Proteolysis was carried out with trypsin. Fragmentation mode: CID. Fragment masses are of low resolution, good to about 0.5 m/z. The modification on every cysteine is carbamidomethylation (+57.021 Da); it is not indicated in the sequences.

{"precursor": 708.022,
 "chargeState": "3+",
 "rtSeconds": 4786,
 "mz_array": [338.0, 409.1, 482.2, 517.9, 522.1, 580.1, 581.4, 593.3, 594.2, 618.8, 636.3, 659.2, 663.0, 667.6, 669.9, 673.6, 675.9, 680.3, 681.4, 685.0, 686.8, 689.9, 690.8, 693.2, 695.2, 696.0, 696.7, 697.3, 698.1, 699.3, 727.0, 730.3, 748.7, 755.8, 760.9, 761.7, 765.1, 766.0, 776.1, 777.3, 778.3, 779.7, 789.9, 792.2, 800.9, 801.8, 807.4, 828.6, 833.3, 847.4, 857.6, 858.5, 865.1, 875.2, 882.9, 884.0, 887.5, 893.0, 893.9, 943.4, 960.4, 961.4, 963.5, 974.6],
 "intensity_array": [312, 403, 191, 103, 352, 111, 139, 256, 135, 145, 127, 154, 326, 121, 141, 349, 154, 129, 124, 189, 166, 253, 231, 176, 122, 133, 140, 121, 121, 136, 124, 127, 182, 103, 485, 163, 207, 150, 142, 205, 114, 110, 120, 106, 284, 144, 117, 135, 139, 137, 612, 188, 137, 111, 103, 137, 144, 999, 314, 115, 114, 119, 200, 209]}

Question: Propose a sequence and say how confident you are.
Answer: VHESLYCAAGAWALALAYR
ID confidence: 99%

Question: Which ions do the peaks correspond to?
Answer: 338.0 y2 +YR, 409.1 y3 +A, 522.1 y4 +L, 593.3 y5 +A, 777.3 y7 +AL, 963.5 y8 +W, 517.9 y9++ +A, 697.3 y13++, 943.4 y17++, 960.4 b8, 580.1 b11++ +AGA, 673.6 b12++ +W, 800.9 b15++ +ALA, 857.6 b16++ +L, 893.0 b17++ +A, 974.6 b18++ +Y, 778.3 y7 isotope

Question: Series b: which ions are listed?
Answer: b8, b11, b12, b15, b16, b17 and b18.